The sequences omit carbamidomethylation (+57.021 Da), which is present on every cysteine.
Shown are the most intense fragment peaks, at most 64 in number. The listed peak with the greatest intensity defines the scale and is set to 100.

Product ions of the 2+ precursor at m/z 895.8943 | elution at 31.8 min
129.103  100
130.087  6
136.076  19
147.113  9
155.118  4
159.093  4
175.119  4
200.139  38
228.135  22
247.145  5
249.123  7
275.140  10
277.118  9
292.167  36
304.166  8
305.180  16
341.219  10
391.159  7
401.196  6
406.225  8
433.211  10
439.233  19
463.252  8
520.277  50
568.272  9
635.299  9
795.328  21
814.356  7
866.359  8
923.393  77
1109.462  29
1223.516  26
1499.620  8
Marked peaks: 147.113 y1 +K; 305.180 y3 +GT; 406.225 y4 +T; 463.252 y5 +G; 520.277 y6 +G; 635.299 y7 +D; 795.328 y8 +C; 866.359 y9 +A; 923.393 y10 +G; 1109.462 y11 +W; 1223.516 y12 +N; 1499.620 y14 +FE; 814.356 y15++ +K; 292.167 b2 +YK; 439.233 b3 +F; 568.272 b4 +E; 129.103 y1-H2O; 130.087 y1-NH3; 275.140 b2-NH3; 249.123 int FE-CO; 277.118 int FE; 391.159 int FEN; 136.076 imm. Y; 159.093 imm. W
Matches: {"YKFENWGACDGGTGTK": "99%"}
Mass error: +0.6 ppm | Explained intensity: 82% | Bonds covered: 14 of 15 | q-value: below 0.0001 | Protein's organism: Homo sapiens

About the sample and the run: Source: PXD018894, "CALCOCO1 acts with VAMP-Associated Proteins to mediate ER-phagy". Taxonomy: Homo sapiens. The sample: strain: Flp-In T-REx HEK293; material: cell lysate; genotype: stable expression of EGFP-CALCOCO1; treatment: bait: EGFP-CALCOCO1; extract: GFP immunoprecipitate. Digestion protease: trypsin. The fragmentation method was HCD, and the measurements were made on Q Exactive.